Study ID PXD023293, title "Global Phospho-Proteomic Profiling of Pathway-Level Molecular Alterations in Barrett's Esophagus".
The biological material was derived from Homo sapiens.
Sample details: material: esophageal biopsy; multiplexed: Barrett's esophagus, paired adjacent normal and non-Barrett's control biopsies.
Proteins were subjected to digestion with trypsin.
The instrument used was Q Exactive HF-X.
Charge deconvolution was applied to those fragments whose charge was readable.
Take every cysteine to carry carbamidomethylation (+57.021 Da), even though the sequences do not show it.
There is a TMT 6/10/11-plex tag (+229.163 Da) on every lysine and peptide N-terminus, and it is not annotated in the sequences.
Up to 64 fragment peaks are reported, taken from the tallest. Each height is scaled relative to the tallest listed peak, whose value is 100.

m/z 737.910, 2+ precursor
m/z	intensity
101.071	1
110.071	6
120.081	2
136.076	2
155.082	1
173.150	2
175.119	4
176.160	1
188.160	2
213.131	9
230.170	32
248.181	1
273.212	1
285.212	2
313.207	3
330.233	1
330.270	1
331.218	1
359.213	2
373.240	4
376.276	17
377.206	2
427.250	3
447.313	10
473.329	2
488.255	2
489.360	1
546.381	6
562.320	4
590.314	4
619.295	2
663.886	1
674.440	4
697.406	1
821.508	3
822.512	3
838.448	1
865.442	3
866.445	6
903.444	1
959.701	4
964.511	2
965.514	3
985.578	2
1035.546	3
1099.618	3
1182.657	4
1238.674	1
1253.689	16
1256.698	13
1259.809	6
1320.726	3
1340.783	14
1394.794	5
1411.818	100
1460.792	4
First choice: M(ox)NYFQVAK (0.90)
Theoretical neutral mass: 1473.8056 Da
Share of listed intensity explained: 29%
Cleavages seen: 6 of 7
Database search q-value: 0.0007
Source protein: Ubiquitin carboxyl-terminal hydrolase 7 (USP7, Q93009)
Protein's organism: Homo sapiens
Identified fragments:
230.170	tag ion
376.276	y1
447.313	y2
546.381	y3
590.314	b3-CH4SO
674.440	y4
1035.546	b7-CH4SO
865.442	b5-CH4SO
822.512	y5+i
427.250	b2-CH4SO
821.508	y5
964.511	b6-CH4SO
120.081	imm. F
377.206	b1
136.076	imm. Y
101.071	imm. Q